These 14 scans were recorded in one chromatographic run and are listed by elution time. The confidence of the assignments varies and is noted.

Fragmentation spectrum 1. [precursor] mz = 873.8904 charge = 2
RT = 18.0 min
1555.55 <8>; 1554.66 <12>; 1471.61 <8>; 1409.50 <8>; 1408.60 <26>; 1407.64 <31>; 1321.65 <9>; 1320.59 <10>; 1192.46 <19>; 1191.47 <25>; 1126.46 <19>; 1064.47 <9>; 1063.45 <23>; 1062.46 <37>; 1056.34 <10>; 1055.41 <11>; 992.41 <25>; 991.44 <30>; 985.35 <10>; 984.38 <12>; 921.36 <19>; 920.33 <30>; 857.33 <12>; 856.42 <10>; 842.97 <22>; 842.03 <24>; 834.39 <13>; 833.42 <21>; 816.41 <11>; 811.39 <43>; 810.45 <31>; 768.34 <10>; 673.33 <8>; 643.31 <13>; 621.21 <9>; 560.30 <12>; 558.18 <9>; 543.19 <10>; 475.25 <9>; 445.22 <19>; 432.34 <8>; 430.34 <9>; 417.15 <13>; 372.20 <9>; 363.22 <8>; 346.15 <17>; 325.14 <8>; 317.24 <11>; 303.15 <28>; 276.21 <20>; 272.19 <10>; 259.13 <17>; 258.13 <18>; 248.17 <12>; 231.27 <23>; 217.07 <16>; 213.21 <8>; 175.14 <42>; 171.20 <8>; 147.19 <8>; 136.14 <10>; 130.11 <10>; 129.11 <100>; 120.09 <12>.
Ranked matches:
  KFSEEAASW[Trp->Kynurenin]M[Oxidation]QEQR	probable, 90%
Peaks accounted for: [(120.09, "imm F"), (175.14, "y1"), (248.17, "a2"), (258.13, "b2-H2O"), (276.21, "b2"), (303.15, "y2"), (346.15, "b3-NH3"), (363.22, "b3"), (432.34, "y3"), (475.25, "b4-NH3"), (543.19, "y4-NH3"), (560.30, "y4"), (621.21, "b5"), (833.42, "b8-NH3"), (834.39, "b8-NH3 isotope"), (984.38, "y7"), (985.35, "y7 isotope"), (1055.41, "y8"), (1126.46, "y9"), (1471.61, "y12"), (1554.66, "b13-H2O"), (1555.55, "b13-H2O isotope")]

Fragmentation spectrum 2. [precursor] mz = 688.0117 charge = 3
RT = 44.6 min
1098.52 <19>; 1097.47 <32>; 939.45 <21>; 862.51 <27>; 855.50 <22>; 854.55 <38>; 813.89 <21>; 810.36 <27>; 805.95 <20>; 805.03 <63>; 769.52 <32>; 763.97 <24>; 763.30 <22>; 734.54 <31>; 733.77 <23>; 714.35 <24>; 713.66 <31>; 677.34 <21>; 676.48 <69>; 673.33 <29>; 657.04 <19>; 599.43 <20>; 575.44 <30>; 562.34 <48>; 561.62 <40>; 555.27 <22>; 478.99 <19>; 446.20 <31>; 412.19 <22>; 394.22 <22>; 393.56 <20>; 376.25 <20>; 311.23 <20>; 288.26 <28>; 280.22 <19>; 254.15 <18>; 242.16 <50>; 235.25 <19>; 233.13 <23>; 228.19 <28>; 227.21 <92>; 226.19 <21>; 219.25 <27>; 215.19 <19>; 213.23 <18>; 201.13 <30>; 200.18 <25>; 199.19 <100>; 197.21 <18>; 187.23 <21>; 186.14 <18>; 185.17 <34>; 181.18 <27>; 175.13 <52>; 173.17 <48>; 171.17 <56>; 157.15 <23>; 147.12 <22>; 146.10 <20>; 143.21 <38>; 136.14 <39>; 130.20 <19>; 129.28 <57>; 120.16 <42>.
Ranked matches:
  GIALVAAN[Deamidated]GGDIRDYEGVDR	probable, 90%
Peaks accounted for: [(136.14, "imm Y"), (143.21, "a2"), (157.15, "y1-H2O"), (171.17, "b2"), (175.13, "y1"), (242.16, "b3"), (288.26, "y5++"), (446.20, "y4"), (676.48, "y12++"), (733.77, "y13++"), (769.52, "y14++"), (805.03, "y15++"), (854.55, "y16++")]

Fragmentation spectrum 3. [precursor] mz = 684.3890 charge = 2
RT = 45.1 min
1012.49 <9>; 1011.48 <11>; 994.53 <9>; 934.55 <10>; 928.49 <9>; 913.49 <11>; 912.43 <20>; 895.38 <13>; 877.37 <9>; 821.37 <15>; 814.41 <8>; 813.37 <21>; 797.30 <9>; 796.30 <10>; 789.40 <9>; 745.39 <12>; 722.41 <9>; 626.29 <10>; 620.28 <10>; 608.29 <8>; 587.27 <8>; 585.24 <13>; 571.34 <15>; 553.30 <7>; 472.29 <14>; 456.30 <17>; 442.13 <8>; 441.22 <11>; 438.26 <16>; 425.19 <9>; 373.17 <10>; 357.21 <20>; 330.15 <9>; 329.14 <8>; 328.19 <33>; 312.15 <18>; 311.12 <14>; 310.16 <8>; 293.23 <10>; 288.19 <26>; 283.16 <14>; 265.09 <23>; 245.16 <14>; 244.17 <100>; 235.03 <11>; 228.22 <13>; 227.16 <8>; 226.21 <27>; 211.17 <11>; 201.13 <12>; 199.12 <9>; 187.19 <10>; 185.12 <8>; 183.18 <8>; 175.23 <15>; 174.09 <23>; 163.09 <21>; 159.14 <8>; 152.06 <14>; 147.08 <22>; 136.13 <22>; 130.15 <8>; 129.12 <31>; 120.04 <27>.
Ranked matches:
  W[Trp->Kynurenin]HLDSGLVVIPK	probable, 90%
Peaks accounted for: [(129.12, "y1-H2O"), (147.08, "y1"), (163.09, "a1"), (226.21, "y2-H2O"), (244.17, "y2"), (310.16, "b2-H2O"), (328.19, "b2"), (357.21, "y3"), (438.26, "y4-H2O"), (441.22, "b3"), (456.30, "y4"), (813.37, "b7"), (814.41, "b7 isotope"), (912.43, "b8"), (913.49, "b8 isotope"), (1011.48, "b9"), (1012.49, "b9 isotope")]

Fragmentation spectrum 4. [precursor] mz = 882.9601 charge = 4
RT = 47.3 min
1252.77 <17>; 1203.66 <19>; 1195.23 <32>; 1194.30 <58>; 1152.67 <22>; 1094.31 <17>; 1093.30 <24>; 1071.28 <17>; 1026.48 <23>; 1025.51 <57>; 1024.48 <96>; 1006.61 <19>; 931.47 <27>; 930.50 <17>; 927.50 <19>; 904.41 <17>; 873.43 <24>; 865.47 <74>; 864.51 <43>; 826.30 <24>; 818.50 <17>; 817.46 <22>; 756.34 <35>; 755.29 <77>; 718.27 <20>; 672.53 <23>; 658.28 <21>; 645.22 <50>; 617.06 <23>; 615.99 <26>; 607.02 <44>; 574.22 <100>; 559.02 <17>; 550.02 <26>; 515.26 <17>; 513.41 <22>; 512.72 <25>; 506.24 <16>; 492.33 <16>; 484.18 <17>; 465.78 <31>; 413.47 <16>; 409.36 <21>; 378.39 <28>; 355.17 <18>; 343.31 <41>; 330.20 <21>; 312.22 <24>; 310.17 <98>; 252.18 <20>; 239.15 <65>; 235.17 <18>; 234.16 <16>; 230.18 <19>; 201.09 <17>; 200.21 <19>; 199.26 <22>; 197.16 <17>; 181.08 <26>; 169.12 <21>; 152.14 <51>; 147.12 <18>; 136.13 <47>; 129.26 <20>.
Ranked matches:
  AVTAHHTVLVSNIIGVERNEYTVPTAPAEDAPR via the M+1 peak	likely, 65%
  AVTAHHTVLVSNIIGVERN[Deamidated]EYTVPTAPAEDAPR	unlikely, 10%
  other	unlikely, 25%
Peaks accounted for under the best match: [(136.13, "imm Y"), (343.31, "y3 or b4"), (378.39, "y7++"), (409.36, "b8++"), (465.78, "b9++"), (512.72, "y10++"), (515.26, "b10++"), (559.02, "b11++"), (615.99, "b12++"), (658.28, "y6"), (672.53, "b13++ or y18+++"), (718.27, "b7"), (755.29, "y7"), (756.34, "y7 isotope"), (817.46, "b8"), (826.30, "y8"), (927.50, "y9"), (930.50, "b9"), (1006.61, "b19++ or y10-H2O"), (1024.48, "y10"), (1025.51, "y10 isotope"), (1071.28, "b20++"), (1093.30, "y20++"), (1152.67, "b21++"), (1194.30, "b22-H2O++"), (1252.77, "b23++")]

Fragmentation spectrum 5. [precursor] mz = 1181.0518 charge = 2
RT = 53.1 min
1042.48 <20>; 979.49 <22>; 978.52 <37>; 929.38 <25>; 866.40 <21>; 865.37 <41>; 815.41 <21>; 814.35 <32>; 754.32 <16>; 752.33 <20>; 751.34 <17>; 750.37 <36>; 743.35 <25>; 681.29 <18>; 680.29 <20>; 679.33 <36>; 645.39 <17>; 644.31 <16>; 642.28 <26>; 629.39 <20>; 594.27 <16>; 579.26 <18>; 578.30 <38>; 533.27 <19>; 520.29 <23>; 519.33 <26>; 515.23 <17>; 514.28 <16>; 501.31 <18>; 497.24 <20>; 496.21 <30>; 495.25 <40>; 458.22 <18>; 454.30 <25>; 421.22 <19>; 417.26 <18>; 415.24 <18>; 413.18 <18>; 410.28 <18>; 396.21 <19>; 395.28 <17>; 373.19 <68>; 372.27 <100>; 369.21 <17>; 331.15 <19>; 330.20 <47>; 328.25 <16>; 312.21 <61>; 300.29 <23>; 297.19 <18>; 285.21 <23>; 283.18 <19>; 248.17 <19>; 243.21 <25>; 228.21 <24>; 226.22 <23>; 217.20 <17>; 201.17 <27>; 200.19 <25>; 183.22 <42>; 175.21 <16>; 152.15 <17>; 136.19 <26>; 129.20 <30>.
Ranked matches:
  LSELGNQYSNNVLDATM[Oxidation]GW[Trp->Kynurenin]TK	possible, 40%
  other	possible, 60%
Peaks accounted for: [(136.19, "imm Y"), (201.17, "b2"), (248.17, "y2"), (312.21, "b3-H2O"), (330.20, "b3"), (415.24, "a4"), (421.22, "y3-NH3"), (495.25, "y4"), (642.28, "y5"), (743.35, "y6"), (814.35, "y7"), (815.41, "y7 isotope"), (929.38, "y8"), (1042.48, "y9")]

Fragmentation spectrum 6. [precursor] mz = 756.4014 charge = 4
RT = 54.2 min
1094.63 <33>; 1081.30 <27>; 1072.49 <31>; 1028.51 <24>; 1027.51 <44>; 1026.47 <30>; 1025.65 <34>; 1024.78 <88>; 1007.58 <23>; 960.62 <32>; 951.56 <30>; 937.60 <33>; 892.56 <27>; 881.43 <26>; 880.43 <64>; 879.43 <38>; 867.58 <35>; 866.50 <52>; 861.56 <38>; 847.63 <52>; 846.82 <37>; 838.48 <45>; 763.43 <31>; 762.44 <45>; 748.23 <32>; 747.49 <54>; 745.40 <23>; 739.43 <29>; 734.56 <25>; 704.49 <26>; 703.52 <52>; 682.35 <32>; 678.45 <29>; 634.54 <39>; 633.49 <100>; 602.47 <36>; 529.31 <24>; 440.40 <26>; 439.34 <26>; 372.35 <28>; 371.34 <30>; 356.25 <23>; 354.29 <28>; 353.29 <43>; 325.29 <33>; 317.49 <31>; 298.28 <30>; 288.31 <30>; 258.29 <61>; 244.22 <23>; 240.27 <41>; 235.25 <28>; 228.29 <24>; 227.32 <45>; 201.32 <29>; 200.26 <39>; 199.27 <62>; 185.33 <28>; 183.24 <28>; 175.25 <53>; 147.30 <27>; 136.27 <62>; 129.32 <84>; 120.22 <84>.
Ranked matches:
  IIAVIHSEKERESAEPEELVEPFLTR via the M+1 peak	likely, 75%
  IIAVIHSEKER[Deamidated]ESAEPEELVEPFLTR	unlikely, 5%
  other	unlikely, 20%
The extra dalton could be deamidation or an isotope peak.
Peaks accounted for under the best match: [(120.22, "imm F"), (175.25, "y1"), (199.27, "a2"), (227.32, "b2"), (298.28, "b3"), (317.49, "y5++"), (633.49, "y5"), (634.54, "y5 isotope"), (703.52, "b12++"), (734.56, "b7"), (745.40, "y6-NH3"), (762.44, "y6"), (861.56, "y7"), (1024.78, "b18++"), (1081.30, "b19++")]

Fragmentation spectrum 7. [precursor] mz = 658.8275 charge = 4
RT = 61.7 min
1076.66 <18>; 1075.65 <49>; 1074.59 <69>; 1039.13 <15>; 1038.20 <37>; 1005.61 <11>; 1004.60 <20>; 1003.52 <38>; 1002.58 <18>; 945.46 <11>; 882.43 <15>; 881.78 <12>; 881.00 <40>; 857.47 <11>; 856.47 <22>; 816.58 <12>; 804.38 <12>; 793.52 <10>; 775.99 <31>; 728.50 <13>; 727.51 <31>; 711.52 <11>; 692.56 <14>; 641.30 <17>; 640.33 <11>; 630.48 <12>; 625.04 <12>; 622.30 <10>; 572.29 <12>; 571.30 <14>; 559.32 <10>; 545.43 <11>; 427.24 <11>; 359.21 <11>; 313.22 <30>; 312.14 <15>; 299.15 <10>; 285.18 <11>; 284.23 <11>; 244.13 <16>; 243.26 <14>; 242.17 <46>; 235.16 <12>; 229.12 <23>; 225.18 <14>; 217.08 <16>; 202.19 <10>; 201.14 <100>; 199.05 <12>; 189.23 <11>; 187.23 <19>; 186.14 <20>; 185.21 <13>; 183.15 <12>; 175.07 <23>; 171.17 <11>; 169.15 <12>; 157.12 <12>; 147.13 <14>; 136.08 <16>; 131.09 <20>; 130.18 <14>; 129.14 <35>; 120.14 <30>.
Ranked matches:
  DLDTIANEPLHYDW[Trp->Kynurenin]EALRESIK	unlikely, 35%
  other	likely, 65%
Peaks accounted for: [(129.14, "y1-H2O"), (136.08, "imm Y"), (147.13, "y1"), (201.14, "a2"), (229.12, "b2"), (242.17, "y2-H2O"), (427.24, "b4-H2O"), (775.99, "y12++"), (816.58, "y7"), (881.00, "y14++"), (945.46, "y8 or y15++"), (1002.58, "y16++"), (1038.20, "y17++")]

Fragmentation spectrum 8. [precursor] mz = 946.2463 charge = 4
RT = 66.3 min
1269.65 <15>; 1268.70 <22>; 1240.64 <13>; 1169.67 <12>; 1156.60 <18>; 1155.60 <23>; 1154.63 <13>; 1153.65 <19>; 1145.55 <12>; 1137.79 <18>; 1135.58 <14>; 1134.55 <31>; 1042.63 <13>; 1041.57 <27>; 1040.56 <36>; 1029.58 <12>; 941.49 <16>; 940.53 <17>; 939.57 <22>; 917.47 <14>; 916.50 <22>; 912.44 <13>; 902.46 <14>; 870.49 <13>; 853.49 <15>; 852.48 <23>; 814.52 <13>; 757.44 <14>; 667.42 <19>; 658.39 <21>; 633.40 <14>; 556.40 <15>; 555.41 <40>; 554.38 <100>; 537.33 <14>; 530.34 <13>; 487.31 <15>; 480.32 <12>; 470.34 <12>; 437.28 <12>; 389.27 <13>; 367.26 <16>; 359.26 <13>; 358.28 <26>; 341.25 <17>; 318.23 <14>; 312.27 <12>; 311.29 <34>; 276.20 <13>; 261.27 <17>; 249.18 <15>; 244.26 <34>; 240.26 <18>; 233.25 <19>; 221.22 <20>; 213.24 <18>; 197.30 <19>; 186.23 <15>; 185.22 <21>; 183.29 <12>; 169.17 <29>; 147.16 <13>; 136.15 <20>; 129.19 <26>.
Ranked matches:
  SKTIATENAPAAIGPYVQGVDLGN[Deamidated]M[Oxidation]IITSGQIPVNPK	unlikely, 35%
  SKTIATEN[Deamidated]APAAIGPYVQGVDLGNM[Oxidation]IITSGQIPVNPK	unlikely, 15%
  SKTIATENAPAAIGPYVQGVDLGNM[Oxidation]IITSGQIPVNPK via the M+1 peak	unlikely, 10%
  SKTIATENAPAAIGPYVQ[Deamidated]GVDLGNM[Oxidation]IITSGQIPVNPK	unlikely, 10%
  other	unlikely, 30%
Peaks accounted for under the best match: [(136.15, "imm Y"), (147.16, "y1"), (244.26, "y2"), (358.28, "y3"), (470.34, "y9++"), (537.33, "y5-NH3"), (554.38, "y5"), (555.41, "y5 isotope"), (667.42, "y6"), (852.48, "y8"), (853.49, "y8 isotope"), (916.50, "b9"), (917.47, "b9 isotope"), (939.57, "y9"), (1040.56, "y10"), (1041.57, "y10 isotope"), (1153.65, "y11"), (1154.63, "y11 isotope"), (1155.60, "b12"), (1156.60, "b12 isotope"), (1268.70, "b13"), (1269.65, "b13 isotope")]

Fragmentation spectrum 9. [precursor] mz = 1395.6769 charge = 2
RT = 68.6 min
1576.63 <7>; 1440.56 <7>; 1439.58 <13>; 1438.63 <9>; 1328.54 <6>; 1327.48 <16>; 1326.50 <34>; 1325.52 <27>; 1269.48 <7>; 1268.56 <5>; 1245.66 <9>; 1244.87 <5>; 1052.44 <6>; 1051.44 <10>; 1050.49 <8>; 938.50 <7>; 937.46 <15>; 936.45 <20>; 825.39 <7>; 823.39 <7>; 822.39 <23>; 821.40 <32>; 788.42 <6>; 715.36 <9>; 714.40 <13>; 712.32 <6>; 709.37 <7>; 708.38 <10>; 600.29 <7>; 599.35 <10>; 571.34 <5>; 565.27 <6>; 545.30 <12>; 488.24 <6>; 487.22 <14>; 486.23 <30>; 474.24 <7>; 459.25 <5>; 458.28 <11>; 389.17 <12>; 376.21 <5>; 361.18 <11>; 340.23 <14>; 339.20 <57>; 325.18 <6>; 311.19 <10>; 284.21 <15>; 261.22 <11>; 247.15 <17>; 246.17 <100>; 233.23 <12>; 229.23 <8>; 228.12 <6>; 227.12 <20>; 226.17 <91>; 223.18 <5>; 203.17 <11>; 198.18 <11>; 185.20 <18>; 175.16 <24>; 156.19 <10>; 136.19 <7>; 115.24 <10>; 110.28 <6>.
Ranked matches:
  TTVPQIFIDAQHIGGC[Carbamidomethyl]DDLYALDAR via the M+1 peak	unlikely, 30%
  TTVPQ[Deamidated]IFIDAQHIGGC[Carbamidomethyl]DDLYALDAR	unlikely, 25%
  TTVPQIFIDAQ[Deamidated]HIGGC[Carbamidomethyl]DDLYALDAR	unlikely, 20%
  other	unlikely, 25%
Peaks accounted for under the best match: [(136.19, "imm Y"), (175.16, "y1"), (185.20, "b2-H2O"), (203.17, "b2"), (229.23, "y2-NH3"), (246.17, "y2"), (284.21, "b3-H2O"), (361.18, "y3"), (474.24, "y4"), (545.30, "y5"), (708.38, "y6"), (788.42, "y14++"), (821.40, "y7"), (936.45, "y8"), (1051.44, "y9"), (1052.44, "y9 isotope"), (1244.87, "y22++"), (1268.56, "y11"), (1325.52, "y12"), (1438.63, "y13")]

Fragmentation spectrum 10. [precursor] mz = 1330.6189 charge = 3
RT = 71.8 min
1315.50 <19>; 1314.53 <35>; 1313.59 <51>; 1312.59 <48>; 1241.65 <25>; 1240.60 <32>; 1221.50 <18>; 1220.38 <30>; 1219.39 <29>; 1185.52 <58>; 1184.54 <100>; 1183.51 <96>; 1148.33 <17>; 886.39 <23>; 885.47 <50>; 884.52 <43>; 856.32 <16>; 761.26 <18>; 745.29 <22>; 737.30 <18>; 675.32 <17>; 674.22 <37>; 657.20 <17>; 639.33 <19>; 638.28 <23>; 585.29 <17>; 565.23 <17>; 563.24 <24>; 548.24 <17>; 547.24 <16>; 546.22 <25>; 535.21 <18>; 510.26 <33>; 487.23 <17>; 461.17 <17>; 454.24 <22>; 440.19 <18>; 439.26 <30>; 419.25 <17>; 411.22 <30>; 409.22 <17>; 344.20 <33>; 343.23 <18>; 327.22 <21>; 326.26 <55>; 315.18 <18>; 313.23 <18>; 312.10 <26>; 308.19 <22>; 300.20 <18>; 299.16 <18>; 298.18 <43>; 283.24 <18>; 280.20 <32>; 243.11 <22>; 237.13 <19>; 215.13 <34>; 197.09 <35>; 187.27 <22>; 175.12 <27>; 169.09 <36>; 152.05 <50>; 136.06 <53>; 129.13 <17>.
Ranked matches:
  ELTIQPGC[Carbamidomethyl]SSGQAC[Carbamidomethyl]ENALPVTYSNVEPSDFVQTFSR via the M+1 peak	likely, 75%
  ELTIQPGC[Carbamidomethyl]SSGQAC[Carbamidomethyl]EN[Deamidated]ALPVTYSNVEPSDFVQTFSR	unlikely, 5%
  other	unlikely, 20%
Peaks accounted for under the best match: [(136.06, "imm Y"), (175.12, "y1"), (215.13, "a2"), (243.11, "b2"), (344.20, "b3"), (409.22, "y3"), (439.26, "b4-H2O"), (510.26, "y4"), (585.29, "b5"), (638.28, "y5"), (737.30, "y6"), (745.29, "b14++"), (884.52, "y7"), (1183.51, "y10"), (1240.60, "b12-H2O"), (1241.65, "b12-H2O isotope"), (1312.59, "y11")]

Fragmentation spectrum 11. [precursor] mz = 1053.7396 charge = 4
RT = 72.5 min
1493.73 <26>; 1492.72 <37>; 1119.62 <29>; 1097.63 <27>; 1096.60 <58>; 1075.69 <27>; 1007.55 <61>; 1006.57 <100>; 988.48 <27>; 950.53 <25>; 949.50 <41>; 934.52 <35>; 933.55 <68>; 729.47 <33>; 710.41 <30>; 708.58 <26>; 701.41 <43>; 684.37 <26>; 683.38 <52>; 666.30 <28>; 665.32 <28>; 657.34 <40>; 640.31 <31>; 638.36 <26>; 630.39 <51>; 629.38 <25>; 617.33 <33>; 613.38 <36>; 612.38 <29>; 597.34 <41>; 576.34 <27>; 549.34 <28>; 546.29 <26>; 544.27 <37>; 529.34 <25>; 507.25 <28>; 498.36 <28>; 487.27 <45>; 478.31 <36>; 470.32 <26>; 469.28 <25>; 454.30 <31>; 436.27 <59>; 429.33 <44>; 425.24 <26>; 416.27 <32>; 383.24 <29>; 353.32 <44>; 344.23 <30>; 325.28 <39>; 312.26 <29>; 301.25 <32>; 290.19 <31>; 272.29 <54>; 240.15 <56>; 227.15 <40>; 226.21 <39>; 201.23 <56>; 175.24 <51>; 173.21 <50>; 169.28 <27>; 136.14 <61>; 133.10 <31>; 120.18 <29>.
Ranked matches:
  YHQFSGC[Carbamidomethyl]INC[Carbamidomethyl]GLC[Carbamidomethyl]YAAC[Carbamidomethyl]PQFGLN[Deamidated]PEFIGPAAITLAHR	possible, 50%
  YHQFSGC[Carbamidomethyl]INC[Carbamidomethyl]GLC[Carbamidomethyl]YAAC[Carbamidomethyl]PQ[Deamidated]FGLNPEFIGPAAITLAHR	unlikely, 20%
  YHQFSGC[Carbamidomethyl]IN[Deamidated]C[Carbamidomethyl]GLC[Carbamidomethyl]YAAC[Carbamidomethyl]PQFGLNPEFIGPAAITLAHR	unlikely, 10%
  YHQFSGC[Carbamidomethyl]INC[Carbamidomethyl]GLC[Carbamidomethyl]YAAC[Carbamidomethyl]PQFGLNPEFIGPAAITLAHR via the M+1 peak	unlikely, 5%
  other	unlikely, 15%
Peaks accounted for under the best match: [(120.18, "imm F"), (136.14, "imm Y"), (175.24, "y1"), (301.25, "b2"), (312.26, "y2"), (383.24, "y3"), (429.33, "b3"), (478.31, "y4-H2O"), (576.34, "b4"), (597.34, "y5"), (710.41, "y6"), (949.50, "y9"), (950.53, "y9 isotope"), (988.48, "y10-H2O"), (1006.57, "y10"), (1007.55, "y10 isotope"), (1075.69, "y20++"), (1119.62, "y11"), (1492.72, "y14"), (1493.73, "y14 isotope")]

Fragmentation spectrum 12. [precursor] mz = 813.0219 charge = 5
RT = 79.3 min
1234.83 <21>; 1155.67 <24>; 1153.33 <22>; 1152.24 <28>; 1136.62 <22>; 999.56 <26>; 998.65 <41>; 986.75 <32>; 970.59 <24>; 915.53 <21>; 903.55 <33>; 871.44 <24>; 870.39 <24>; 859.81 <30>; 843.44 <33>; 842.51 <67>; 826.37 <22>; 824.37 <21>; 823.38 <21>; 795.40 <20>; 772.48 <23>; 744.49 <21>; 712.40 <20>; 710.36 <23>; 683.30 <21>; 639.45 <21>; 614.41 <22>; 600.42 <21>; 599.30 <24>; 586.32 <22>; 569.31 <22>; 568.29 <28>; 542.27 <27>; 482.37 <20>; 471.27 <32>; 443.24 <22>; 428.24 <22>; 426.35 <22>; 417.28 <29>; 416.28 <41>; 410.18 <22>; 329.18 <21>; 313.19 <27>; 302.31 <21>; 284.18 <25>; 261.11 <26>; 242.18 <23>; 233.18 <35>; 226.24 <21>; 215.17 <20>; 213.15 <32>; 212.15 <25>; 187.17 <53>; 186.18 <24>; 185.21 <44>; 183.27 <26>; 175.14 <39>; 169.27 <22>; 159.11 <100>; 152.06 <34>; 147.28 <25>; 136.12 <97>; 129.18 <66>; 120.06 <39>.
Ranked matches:
  SVDPNTASPYASYLQYGHIAGIDEILEGKKPITDLGVK via the M+1 peak	possible, 60%
  SVDPNTASPYASYLQ[Deamidated]YGHIAGIDEILEGKKPITDLGVK	unlikely, 15%
  SVDPN[Deamidated]TASPYASYLQYGHIAGIDEILEGKKPITDLGVK	unlikely, 10%
  other	unlikely, 15%
Peaks accounted for under the best match: [(129.18, "y1-H2O"), (136.12, "imm Y"), (147.28, "y1"), (152.06, "y3++ or b3++"), (159.11, "a2"), (187.17, "b2"), (284.18, "b3-H2O"), (302.31, "b3"), (416.28, "y4"), (586.32, "a6"), (614.41, "b6 or y6-H2O"), (772.48, "b8"), (842.51, "y8"), (843.44, "y8 isotope"), (903.55, "y25+++"), (970.59, "y9"), (986.75, "y27+++"), (998.65, "y19++"), (1152.24, "y22++"), (1155.67, "y11")]

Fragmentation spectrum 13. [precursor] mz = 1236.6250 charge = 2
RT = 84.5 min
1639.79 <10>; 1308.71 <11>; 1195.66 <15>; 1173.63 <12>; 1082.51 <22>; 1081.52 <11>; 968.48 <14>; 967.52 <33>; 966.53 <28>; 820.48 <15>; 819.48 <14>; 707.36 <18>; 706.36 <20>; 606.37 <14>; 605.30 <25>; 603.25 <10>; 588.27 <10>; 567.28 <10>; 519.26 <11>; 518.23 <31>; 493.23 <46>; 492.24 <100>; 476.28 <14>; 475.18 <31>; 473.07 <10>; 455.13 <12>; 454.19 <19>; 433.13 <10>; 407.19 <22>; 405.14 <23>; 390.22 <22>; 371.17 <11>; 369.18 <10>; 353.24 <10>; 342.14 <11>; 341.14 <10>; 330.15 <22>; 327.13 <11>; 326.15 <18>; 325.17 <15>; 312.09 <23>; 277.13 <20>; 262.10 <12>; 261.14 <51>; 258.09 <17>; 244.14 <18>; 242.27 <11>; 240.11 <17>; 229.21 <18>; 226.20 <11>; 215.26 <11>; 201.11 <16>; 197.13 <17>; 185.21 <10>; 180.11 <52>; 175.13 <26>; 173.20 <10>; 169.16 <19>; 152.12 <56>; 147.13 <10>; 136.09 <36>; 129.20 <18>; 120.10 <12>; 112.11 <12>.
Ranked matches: not identified

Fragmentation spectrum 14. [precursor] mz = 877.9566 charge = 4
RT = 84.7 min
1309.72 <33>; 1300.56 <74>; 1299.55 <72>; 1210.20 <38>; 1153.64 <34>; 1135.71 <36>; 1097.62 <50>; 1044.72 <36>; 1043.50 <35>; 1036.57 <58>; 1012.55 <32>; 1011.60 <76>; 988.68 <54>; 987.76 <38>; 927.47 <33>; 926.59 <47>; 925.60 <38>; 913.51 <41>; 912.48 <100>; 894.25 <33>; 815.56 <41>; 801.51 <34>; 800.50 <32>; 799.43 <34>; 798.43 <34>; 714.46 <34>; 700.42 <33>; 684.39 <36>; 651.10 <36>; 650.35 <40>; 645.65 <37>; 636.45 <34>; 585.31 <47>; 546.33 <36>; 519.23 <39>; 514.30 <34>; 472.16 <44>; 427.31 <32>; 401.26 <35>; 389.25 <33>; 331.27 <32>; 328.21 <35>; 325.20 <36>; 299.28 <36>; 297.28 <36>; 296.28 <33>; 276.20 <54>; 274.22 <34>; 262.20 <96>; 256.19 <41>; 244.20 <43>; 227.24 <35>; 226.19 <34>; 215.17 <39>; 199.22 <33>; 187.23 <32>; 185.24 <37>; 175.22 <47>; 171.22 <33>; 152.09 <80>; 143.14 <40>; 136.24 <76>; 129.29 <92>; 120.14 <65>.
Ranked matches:
  ITVLVGHDSNIASLLTALDFKPYQLHDQNER via the M+1 peak	possible, 45%
  ITVLVGHDSN[Deamidated]IASLLTALDFKPYQLHDQNER	unlikely, 25%
  ITVLVGHDSNIASLLTALDFKPYQLHDQN[Deamidated]ER	unlikely, 5%
  ITVLVGHDSNIASLLTALDFKPYQ[Deamidated]LHDQNER	unlikely, 5%
  other	unlikely, 20%
Peaks accounted for under the best match: [(120.14, "imm F"), (136.24, "imm Y"), (175.22, "y1"), (187.23, "a2"), (215.17, "b2"), (427.31, "b4"), (546.33, "y4"), (798.43, "y6"), (1036.57, "b10"), (1044.72, "y17++"), (1153.64, "b22++"), (1299.55, "y10")]

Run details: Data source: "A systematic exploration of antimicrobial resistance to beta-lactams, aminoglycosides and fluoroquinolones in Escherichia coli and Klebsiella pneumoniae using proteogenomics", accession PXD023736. The sample comes from Escherichia coli. Clinical Escherichia coli and Klebsiella pneumoniae isolates were profiled by whole genome sequencing, broth microdilution susceptibility testing and shotgun proteomics to see which antimicrobial resistance proteins can be detected by LC-MS/MS and explain resistance to beta-lactams, aminoglycosides and fluoroquinolones. Protein abundances, including porins, were compared between resistant and susceptible isolates. The digestion used trypsin. For these measurements the instrument was Orbitrap Fusion Lumos and fragmentation was done by HCD. MS2 resolution: low (0.5 m/z tolerance).